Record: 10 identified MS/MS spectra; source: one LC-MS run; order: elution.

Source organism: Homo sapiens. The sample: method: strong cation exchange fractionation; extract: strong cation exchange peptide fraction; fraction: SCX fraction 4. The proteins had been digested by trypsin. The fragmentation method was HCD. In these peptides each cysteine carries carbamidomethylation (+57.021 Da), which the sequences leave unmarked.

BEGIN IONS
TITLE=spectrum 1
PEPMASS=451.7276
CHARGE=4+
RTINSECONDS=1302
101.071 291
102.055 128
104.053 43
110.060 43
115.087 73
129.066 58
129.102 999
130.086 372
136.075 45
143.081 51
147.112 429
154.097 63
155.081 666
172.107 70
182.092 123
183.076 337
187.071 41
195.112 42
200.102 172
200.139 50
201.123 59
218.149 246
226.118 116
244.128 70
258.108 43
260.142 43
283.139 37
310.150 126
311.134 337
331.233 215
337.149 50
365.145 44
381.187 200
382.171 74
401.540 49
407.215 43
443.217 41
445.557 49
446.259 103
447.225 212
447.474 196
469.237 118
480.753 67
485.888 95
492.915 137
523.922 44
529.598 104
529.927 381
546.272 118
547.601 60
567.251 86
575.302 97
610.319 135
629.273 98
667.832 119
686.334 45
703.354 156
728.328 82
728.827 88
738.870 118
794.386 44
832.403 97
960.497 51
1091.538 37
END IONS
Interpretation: QAQAADKMKEQEDLAK, very strong, 99%
Elemental formula: C74H126N22O28S
Backbone bonds with an ion: 14 of 15
Order not shown by the fragments: Q1-A2
Assignments: 147.112 (y(1)) | 218.149 (y(2)) | 331.233 (y(3)) | 446.259 (y(4)) | 575.302 (y(5)) | 703.354 (y(6)) | 832.403 (y(7)) | 960.497 (y(8)) | 480.753 (y(8)++) | 1091.538 (y(9)) | 546.272 (y(9)++) | 610.319 (y(10)++) | 407.215 (y(10)+++) | 667.832 (y(11)++) | 445.557 (y(11)+++) | 469.237 (y(12)+++) | 738.870 (y(13)++) | 492.915 (y(13)+++) | 200.102 (b(2)) | 129.102 (y(1)-H2O) | 130.086 (y(1)-NH3) | 200.139 (y(2)-H2O) | 201.123 (y(2)-NH3) | 686.334 (y(6)-NH3) | 794.386 (y(14)-NH3++) | 182.092 (b(2)-H2O) | 183.076 (b(2)-NH3) | 310.150 (b(3)-H2O) | 311.134 (b(3)-NH3) | 381.187 (b(4)-H2O) | 382.171 (b(4)-NH3) | 567.251 (b(6)-H2O) | 728.328 (b(13)-H2O++) | 728.827 (b(13)-NH3++) | 101.071 (a(1)) | 172.107 (a(2)) | 447.225 (p-H2O++++) | 447.474 (p-NH3++++) | 115.087 (internal AA-CO) | 143.081 (internal AA) | 187.071 (internal AD) | 244.128 (internal DK) | 258.108 (internal EQ) | 260.142 (internal KM) | 102.055 (immonium E) | 104.053 (immonium M)

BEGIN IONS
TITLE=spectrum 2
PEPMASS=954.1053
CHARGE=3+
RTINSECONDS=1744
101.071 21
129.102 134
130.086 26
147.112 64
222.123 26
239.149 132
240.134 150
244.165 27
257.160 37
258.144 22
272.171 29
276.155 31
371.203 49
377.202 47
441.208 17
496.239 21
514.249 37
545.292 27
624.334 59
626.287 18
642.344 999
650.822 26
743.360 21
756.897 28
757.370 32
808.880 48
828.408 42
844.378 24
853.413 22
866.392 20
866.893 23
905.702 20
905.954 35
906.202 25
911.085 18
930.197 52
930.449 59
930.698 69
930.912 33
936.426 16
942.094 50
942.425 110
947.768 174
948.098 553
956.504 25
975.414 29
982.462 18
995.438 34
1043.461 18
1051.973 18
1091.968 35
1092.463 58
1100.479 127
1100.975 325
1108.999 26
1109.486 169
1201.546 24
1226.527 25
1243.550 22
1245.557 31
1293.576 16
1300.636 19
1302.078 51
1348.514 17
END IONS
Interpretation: QKNSGQNLEEDMGQSEQKADPPATEK picked at isotope +1, strong, 90%
Elemental formula: C115H187N35O48S
Backbone bonds with an ion: 19 of 25
Order not shown by the fragments: G5-Q6, N7-L8, G13-Q14, S15-Q17, P22-A23
Assignments: 147.112 (y(1)) | 276.155 (y(2)) | 377.202 (y(3)) | 545.292 (y(5)) | 642.344 (y(6)) | 828.408 (y(8)) | 956.504 (y(9)) | 1300.636 (y(12)) | 650.822 (y(12)++) | 743.360 (y(14)++) | 808.880 (y(15)++) | 866.392 (y(16)++) | 930.912 (y(17)++) | 995.438 (y(18)++) | 1108.999 (y(20)++) | 1201.546 (y(22)++) | 1302.078 (y(24)++) | 911.085 (y(25)+++) | 257.160 (b(2)) | 371.203 (b(3)) | 1243.550 (b(11)) | 1051.973 (b(19)++) | 1109.486 (b(20)++) | 129.102 (y(1)-H2O) | 130.086 (y(1)-NH3) | 258.144 (y(2)-H2O) | 624.334 (y(6)-H2O) | 239.149 (b(2)-H2O) | 240.134 (b(2)-NH3) | 441.208 (b(4)-NH3) | 626.287 (b(6)-NH3) | 853.413 (b(8)-NH3) | 982.462 (b(9)-NH3) | 1226.527 (b(11)-NH3) | 1043.461 (b(19)-NH3++) | 1100.479 (b(20)-H2O++) | 1100.975 (b(20)-NH3++) | 101.071 (a(1)) | 947.768 (p-H2O+++) | 948.098 (p-NH3+++) | 496.239 (internal PPATE) | 866.893 (y(16)++ iso1)

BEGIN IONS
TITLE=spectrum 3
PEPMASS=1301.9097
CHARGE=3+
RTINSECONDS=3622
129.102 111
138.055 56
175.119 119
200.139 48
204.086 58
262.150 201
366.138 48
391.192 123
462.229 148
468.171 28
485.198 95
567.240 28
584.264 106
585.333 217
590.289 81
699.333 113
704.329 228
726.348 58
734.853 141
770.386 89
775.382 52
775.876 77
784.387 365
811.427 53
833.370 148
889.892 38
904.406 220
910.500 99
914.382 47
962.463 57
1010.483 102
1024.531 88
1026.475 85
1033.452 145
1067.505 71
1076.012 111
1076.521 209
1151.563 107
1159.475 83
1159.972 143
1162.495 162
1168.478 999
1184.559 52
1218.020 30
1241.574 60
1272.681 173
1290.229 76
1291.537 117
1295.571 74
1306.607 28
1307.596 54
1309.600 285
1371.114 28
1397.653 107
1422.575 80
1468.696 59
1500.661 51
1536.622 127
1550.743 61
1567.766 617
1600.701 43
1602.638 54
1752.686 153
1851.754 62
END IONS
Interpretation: KAKQEPEVNGGSGDAVPSGNEVSENMEEEAENQAESR picked at isotope +1, strong, 90%
Elemental formula: C155H248N48O68S
Backbone bonds with an ion: 23 of 36
Order not shown by the fragments: K1-A2, K3-E5, P6-E7, G10-D14, P17-E21, S23-E24
Assignments: 175.119 (y(1)) | 262.150 (y(2)) | 391.192 (y(3)) | 462.229 (y(4)) | 590.289 (y(5)) | 704.329 (y(6)) | 833.370 (y(7)) | 904.406 (y(8)) | 1033.452 (y(9)) | 1162.495 (y(10)) | 1291.537 (y(11)) | 1422.575 (y(12)) | 1536.622 (y(13)) | 1752.686 (y(15)) | 1851.754 (y(16)) | 1168.478 (y(21)++) | 1218.020 (y(22)++) | 200.139 (b(2)) | 585.333 (b(5)) | 811.427 (b(7)) | 910.500 (b(8)) | 1024.531 (b(9)) | 1397.653 (b(14)) | 699.333 (b(14)++) | 1468.696 (b(15)) | 734.853 (b(15)++) | 1567.766 (b(16)) | 784.387 (b(16)++) | 1026.475 (b(21)++) | 1076.012 (b(22)++) | 1306.607 (b(26)++) | 1371.114 (b(27)++) | 1159.475 (y(21)-H2O++) | 1159.972 (y(21)-NH3++) | 1550.743 (b(16)-NH3) | 775.382 (b(16)-H2O++) | 775.876 (b(16)-NH3++) | 1067.505 (b(22)-NH3++) | 1295.571 (p-H2O+++) | 485.198 (internal PSGNE) | 584.264 (internal PSGNEV) | 1076.521 (b(22)++ iso1)

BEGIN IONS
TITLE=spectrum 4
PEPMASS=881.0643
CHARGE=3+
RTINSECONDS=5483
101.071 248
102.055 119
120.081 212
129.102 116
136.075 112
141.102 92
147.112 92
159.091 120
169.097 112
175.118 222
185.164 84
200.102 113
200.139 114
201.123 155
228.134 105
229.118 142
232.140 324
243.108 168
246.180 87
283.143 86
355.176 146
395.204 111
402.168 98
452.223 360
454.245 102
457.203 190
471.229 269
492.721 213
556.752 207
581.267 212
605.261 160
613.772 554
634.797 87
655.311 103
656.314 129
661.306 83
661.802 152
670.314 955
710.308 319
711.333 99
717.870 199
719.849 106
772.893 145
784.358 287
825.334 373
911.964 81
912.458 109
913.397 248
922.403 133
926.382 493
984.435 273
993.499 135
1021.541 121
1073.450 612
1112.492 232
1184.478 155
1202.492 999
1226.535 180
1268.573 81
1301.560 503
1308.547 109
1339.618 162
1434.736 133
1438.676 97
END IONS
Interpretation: ARENPSEEAQNLVEFTDEEGYGR picked at isotope +1, strong, 90%
Elemental formula: C110H166N32O44
Backbone bonds with an ion: 18 of 22
Order not shown by the fragments: A1-N4, P5-S6
Assignments: 175.118 (y(1)) | 232.140 (y(2)) | 395.204 (y(3)) | 452.223 (y(4)) | 581.267 (y(5)) | 710.308 (y(6)) | 825.334 (y(7)) | 926.382 (y(8)) | 1073.450 (y(9)) | 1202.492 (y(10)) | 1301.560 (y(11)) | 471.229 (b(4)) | 655.311 (b(6)) | 784.358 (b(7)) | 913.397 (b(8)) | 457.203 (b(8)++) | 984.435 (b(9)) | 492.721 (b(9)++) | 1112.492 (b(10)) | 556.752 (b(10)++) | 1226.535 (b(11)) | 613.772 (b(11)++) | 1339.618 (b(12)) | 670.314 (b(12)++) | 1438.676 (b(13)) | 719.849 (b(13)++) | 1184.478 (y(10)-H2O) | 605.261 (b(11)-NH3++) | 661.306 (b(12)-H2O++) | 661.802 (b(12)-NH3++) | 711.333 (b(13)-NH3++) | 200.102 (internal AQ) | 200.139 (internal NL-CO) | 201.123 (internal VE-CO) | 228.134 (internal NL) | 229.118 (internal VE) | 243.108 (internal QN) | 101.071 (immonium Q) | 102.055 (immonium E) | 120.081 (immonium F) | 136.075 (immonium Y) | 656.314 (b(6) iso1)

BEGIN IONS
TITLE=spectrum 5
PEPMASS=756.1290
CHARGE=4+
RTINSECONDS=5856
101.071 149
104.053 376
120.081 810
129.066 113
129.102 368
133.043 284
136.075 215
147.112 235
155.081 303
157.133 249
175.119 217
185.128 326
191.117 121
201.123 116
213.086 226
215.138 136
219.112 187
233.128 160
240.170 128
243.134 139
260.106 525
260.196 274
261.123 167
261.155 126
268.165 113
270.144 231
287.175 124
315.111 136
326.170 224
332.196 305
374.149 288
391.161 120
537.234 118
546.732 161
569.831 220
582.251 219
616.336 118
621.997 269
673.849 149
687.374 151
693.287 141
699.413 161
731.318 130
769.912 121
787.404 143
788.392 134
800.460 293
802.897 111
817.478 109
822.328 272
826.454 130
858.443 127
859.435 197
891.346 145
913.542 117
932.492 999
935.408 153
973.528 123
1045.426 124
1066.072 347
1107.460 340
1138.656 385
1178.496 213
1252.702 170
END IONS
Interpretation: SSIEDAQCPGLPDLIEENHVVNKTDLK, strong, 90%
Elemental formula: C128H209N35O47S
Backbone bonds with an ion: 9 of 26
Order not shown by the fragments: S1-Q7, P9-G10, P12-D13, I15-V20, V21-D25
Assignments: 147.112 (y(1)) | 260.196 (y(2)) | 817.478 (y(7)) | 769.912 (y(13)++) | 826.454 (y(14)++) | 932.492 (y(16)++) | 621.997 (y(16)+++) | 1066.072 (y(19)++) | 731.318 (b(7)) | 891.346 (b(8)) | 1045.426 (b(10)) | 129.102 (y(1)-H2O) | 270.144 (b(3)-H2O) | 268.165 (internal PGL) | 315.111 (internal CPG) | 326.170 (internal LPD) | 101.071 (immonium Q) | 133.043 (immonium C(cam))

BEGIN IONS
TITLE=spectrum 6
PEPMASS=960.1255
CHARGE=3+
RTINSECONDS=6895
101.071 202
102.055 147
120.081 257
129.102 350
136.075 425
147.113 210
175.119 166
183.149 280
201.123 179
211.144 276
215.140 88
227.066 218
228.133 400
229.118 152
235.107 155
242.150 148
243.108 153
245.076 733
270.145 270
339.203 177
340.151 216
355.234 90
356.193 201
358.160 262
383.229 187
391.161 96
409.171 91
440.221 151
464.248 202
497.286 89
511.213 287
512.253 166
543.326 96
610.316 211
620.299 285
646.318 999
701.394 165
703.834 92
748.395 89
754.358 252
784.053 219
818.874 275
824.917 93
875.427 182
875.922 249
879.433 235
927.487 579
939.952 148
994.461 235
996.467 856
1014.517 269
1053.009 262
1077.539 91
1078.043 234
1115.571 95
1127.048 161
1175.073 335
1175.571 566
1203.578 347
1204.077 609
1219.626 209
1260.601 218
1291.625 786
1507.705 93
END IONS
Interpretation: EDLNGPFLNQLETDPSLDMKEQSTR picked at isotope +1, strong, 90%
Elemental formula: C121H193N33O46S
Backbone bonds with an ion: 16 of 24
Order not shown by the fragments: E1-D2, P6-F7, N9-Q10, P15-L17, E21-T24
Assignments: 175.119 (y(1)) | 620.299 (y(5)) | 748.395 (y(6)) | 879.433 (y(7)) | 440.221 (y(7)++) | 994.461 (y(8)) | 1291.625 (y(11)) | 646.318 (y(11)++) | 703.834 (y(12)++) | 1507.705 (y(13)) | 754.358 (y(13)++) | 818.874 (y(14)++) | 875.427 (y(15)++) | 996.467 (y(17)++) | 1053.009 (y(18)++) | 1175.073 (y(20)++) | 1203.578 (y(21)++) | 1260.601 (y(22)++) | 245.076 (b(2)) | 358.160 (b(3)) | 227.066 (b(2)-H2O) | 340.151 (b(3)-H2O) | 511.213 (b(5)-H2O) | 102.055 (a(1)) | 201.123 (internal SL) | 228.133 (internal LN) | 229.118 (internal DL) | 242.150 (internal QL) | 243.108 (internal NQ) | 356.193 (internal LNQ) | 101.071 (immonium Q) | 120.081 (immonium F) | 875.922 (y(15)++ iso1) | 1175.571 (y(20)++ iso1) | 1204.077 (y(21)++ iso1)

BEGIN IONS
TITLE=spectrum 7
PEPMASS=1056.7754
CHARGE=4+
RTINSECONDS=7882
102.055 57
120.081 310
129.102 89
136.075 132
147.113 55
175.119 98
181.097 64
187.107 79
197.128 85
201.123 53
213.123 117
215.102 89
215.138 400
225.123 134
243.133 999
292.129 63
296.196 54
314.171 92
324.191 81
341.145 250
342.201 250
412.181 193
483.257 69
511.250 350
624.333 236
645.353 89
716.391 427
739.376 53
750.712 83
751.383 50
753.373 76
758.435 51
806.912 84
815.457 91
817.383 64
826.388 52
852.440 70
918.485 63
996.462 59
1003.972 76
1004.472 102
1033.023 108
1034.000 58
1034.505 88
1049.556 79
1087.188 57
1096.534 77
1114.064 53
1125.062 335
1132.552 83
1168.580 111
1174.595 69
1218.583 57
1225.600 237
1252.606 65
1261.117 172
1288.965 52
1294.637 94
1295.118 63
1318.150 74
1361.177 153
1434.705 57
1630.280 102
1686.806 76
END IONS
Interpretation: ELVPDQAVISDSTFSLANSPGSESVTKDDALSFVPSQKEK picked at isotope +1, strong, 90%
Elemental formula: C183H292N46O68
Backbone bonds with an ion: 14 of 39
Order not shown by the fragments: E1-L2, P4-A7, I9-T13, S15-L16, P20-L31, S32-F33, P35-E39
Assignments: 147.113 (y(1)) | 716.391 (y(6)) | 815.457 (y(7)) | 1049.556 (y(9)) | 1125.062 (y(21)++) | 1168.580 (y(22)++) | 1225.600 (y(23)++) | 1261.117 (y(24)++) | 1361.177 (y(26)++) | 1434.705 (y(27)++) | 1294.637 (y(37)+++) | 243.133 (b(2)) | 342.201 (b(3)) | 753.373 (b(7)) | 852.440 (b(8)) | 129.102 (y(1)-H2O) | 1252.606 (y(24)-NH3++) | 225.123 (b(2)-H2O) | 324.191 (b(3)-H2O) | 102.055 (a(1)) | 215.138 (a(2)) | 187.107 (internal SV) | 197.128 (internal VP) | 201.123 (internal IS) | 341.145 (internal PDQ) | 412.181 (internal PDQA) | 511.250 (internal PDQAV) | 624.333 (internal PDQAVI) | 120.081 (immonium F)

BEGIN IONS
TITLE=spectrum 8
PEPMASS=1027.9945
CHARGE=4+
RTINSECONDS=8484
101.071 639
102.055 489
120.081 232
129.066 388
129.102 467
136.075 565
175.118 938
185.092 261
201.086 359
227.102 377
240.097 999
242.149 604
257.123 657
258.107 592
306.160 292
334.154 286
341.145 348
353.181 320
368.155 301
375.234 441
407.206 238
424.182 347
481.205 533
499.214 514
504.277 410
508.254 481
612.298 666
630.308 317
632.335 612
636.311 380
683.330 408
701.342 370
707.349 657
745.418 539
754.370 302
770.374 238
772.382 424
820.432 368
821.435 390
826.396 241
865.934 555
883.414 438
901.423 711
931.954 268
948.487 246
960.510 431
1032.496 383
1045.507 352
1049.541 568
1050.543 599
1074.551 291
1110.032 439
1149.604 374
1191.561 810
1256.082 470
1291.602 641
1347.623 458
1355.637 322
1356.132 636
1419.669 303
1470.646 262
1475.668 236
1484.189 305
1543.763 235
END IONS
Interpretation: EQTTGLAAELQQQQAEYEDLMGQKDDLNSQLQESLR picked at isotope +1, strong, 85%
Elemental formula: C170H275N49O67S
Backbone bonds with an ion: 20 of 35
Order not shown by the fragments: E1-Q2, T3-L6, L10-Q12, D19-M21, G22-L27, S29-Q30, S34-L35
Assignments: 175.118 (y(1)) | 375.234 (y(3)) | 504.277 (y(4)) | 632.335 (y(5)) | 745.418 (y(6)) | 960.510 (y(8)) | 1074.551 (y(9)) | 865.934 (y(15)++) | 1045.507 (y(18)++) | 1110.032 (y(19)++) | 1191.561 (y(20)++) | 1256.082 (y(21)++) | 1291.602 (y(22)++) | 1355.637 (y(23)++) | 1419.669 (y(24)++) | 258.107 (b(2)) | 630.308 (b(6)) | 701.342 (b(7)) | 772.382 (b(8)) | 901.423 (b(9)) | 240.097 (b(2)-H2O) | 341.145 (b(3)-H2O) | 499.214 (b(5)-H2O) | 612.298 (b(6)-H2O) | 683.330 (b(7)-H2O) | 754.370 (b(8)-H2O) | 883.414 (b(9)-H2O) | 102.055 (a(1)) | 201.086 (internal AE) | 242.149 (internal LQ) | 257.123 (internal QQ) | 101.071 (immonium Q) | 136.075 (immonium Y) | 1356.132 (y(23)++ iso1)
Another precursor seems to contribute: IMDPYKASYGVEDPEYAVTQLAQTTMR, 3+, precursor 1026.49. Ions: 306.160 (y(2)) | 407.206 (y(3)) | 508.254 (y(4)) | 636.311 (y(5)) | 707.349 (y(6)) | 820.432 (y(7)) | 948.487 (y(8)) | 1049.541 (y(9))

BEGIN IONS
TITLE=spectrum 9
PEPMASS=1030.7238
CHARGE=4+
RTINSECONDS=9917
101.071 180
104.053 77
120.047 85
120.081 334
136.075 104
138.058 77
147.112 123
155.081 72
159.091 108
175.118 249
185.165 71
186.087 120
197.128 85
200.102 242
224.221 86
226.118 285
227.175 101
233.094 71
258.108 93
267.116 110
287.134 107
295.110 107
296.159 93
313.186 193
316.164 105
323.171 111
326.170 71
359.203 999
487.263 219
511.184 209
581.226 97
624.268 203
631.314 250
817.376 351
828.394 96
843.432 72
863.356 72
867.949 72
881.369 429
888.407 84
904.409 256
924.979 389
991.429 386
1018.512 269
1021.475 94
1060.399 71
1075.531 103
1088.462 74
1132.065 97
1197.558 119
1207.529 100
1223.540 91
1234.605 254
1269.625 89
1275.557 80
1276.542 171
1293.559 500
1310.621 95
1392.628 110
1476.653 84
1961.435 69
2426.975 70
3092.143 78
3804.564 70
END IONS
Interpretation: MYTDIQEPMLSAAQEQFGGNPFASLVSNTSSGEGSQPSR picked at isotope +1, strong, 90%
Elemental formula: C174H268N48O64S2
Backbone bonds with an ion: 12 of 38
Order not shown by the fragments: M1-Y2, T3-D4, Q6-E7, P8-L25, S27-S30, G32-E33, G34-S35, P37-S38
Assignments: 175.118 (y(1)) | 359.203 (y(3)) | 487.263 (y(4)) | 631.314 (y(6)) | 316.164 (y(6)++) | 817.376 (y(8)) | 904.409 (y(9)) | 1293.559 (y(13)) | 1392.628 (y(14)) | 295.110 (b(2)) | 511.184 (b(4)) | 624.268 (b(5)) | 881.369 (b(7)) | 1275.557 (y(13)-H2O) | 1276.542 (y(13)-NH3) | 1197.558 (y(24)-NH3++) | 863.356 (b(7)-H2O) | 267.116 (a(2)) | 200.102 (internal AQ) | 226.118 (internal QP) | 258.108 (internal QE) | 101.071 (immonium Q) | 104.053 (immonium M) | 120.081 (immonium F) | 136.075 (immonium Y)

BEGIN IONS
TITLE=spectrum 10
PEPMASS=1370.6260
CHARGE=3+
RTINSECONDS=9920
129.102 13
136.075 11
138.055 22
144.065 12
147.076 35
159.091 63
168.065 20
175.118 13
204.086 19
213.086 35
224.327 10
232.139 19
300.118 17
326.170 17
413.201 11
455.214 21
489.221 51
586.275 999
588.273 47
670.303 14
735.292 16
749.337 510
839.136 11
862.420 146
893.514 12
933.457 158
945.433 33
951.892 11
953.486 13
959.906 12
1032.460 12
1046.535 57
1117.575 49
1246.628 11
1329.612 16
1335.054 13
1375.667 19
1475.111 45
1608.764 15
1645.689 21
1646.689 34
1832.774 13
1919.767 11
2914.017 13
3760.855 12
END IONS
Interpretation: MSDSADKPIDNDAEGVWSPDIEQSFQEALAIYPPCGR picked at isotope +1, strong, 85%
Elemental formula: C177H266N46O63S2
Backbone bonds with an ion: 15 of 36
Order not shown by the fragments: M1-K7, P8-I9, D10-V16, W17-S18, P19-Q23, S24-Q26, P34-C35
Assignments: 175.118 (y(1)) | 232.139 (y(2)) | 489.221 (y(4)) | 586.275 (y(5)) | 749.337 (y(6)) | 862.420 (y(7)) | 933.457 (y(8)) | 1046.535 (y(9)) | 1117.575 (y(10)) | 1246.628 (y(11)) | 1608.764 (y(14)) | 735.292 (b(7)) | 945.433 (b(9)) | 1645.689 (b(16)) | 959.906 (b(18)++) | 213.086 (internal PD) | 300.118 (internal SPD) | 326.170 (internal PID) | 413.201 (internal SPDI) | 455.214 (internal PDIE) | 670.303 (internal PDIEQS) | 136.075 (immonium Y) | 159.091 (immonium W) | 1646.689 (b(16) iso1)